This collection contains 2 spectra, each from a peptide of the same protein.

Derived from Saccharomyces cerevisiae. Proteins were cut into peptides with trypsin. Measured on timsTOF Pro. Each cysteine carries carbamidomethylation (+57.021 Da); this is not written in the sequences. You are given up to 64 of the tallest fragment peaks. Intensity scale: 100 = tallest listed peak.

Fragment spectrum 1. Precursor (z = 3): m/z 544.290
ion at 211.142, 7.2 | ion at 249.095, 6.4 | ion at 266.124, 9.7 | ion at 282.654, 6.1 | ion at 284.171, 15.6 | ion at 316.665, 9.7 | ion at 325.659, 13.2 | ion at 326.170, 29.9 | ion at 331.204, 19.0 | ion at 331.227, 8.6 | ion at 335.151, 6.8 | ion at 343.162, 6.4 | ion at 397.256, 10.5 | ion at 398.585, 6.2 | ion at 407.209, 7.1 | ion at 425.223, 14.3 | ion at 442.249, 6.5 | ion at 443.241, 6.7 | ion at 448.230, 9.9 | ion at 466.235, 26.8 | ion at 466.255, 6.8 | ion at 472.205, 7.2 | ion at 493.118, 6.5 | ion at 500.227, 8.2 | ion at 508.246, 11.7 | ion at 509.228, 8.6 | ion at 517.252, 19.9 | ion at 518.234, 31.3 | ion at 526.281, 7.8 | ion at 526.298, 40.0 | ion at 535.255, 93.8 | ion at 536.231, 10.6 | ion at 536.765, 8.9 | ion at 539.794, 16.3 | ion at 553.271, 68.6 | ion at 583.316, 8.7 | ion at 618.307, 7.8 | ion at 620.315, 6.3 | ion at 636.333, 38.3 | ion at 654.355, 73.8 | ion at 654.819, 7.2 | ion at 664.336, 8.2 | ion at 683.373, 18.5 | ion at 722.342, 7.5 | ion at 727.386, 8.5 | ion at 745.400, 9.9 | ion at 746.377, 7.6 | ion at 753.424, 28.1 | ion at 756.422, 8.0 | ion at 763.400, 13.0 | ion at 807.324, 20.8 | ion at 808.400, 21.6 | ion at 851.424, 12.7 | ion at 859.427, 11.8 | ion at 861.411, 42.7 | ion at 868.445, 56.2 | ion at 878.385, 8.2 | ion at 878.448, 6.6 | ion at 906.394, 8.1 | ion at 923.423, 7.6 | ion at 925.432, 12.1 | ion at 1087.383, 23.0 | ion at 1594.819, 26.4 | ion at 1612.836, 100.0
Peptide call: QHSLSPLDVQEIHK
Posterior probability: 99%
Explained peaks:
535.255,b5-H2O
654.355,y5
553.271,b5
868.445,y7
861.411,b8-NH3
526.298,y4
326.170,internal-PLD
753.424,y6
466.235,b4
683.373,y12++
539.794,y9++
284.171,y2
763.400,b7
851.424,y7-NH3
508.246,internal-QEIH
397.256,y3
448.230,b4-H2O
745.400,b7-H2O
266.124,b2
316.665,b6-H2O++
583.316,y10++
746.377,b7-NH3
211.142,internal-PL
472.205,internal-DVQE
335.151,b3-H2O
878.448,b8
249.095,b2-NH3
343.162,internal-DVQ

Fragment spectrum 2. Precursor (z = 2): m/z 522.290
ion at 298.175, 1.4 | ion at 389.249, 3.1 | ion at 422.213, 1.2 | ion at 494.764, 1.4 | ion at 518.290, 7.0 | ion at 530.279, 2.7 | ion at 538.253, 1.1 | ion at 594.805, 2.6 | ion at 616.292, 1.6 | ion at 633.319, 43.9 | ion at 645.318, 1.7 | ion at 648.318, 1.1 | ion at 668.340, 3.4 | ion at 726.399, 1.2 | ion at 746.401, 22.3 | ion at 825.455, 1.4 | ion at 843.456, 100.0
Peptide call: SLPIDETLR
Posterior probability: 99%
Explained peaks:
843.456,y7
633.319,y5
746.401,y6
518.290,y4
389.249,y3
616.292,y5-NH3
298.175,b3

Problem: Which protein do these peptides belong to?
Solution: E3 ubiquitin-protein ligase PEP5 (PEP5, P12868).

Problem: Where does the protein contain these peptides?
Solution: QHSLSPLDVQEIHK (374-387), SLPIDETLR (557-565).

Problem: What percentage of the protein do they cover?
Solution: 23 of 1029 residues; coverage 2%.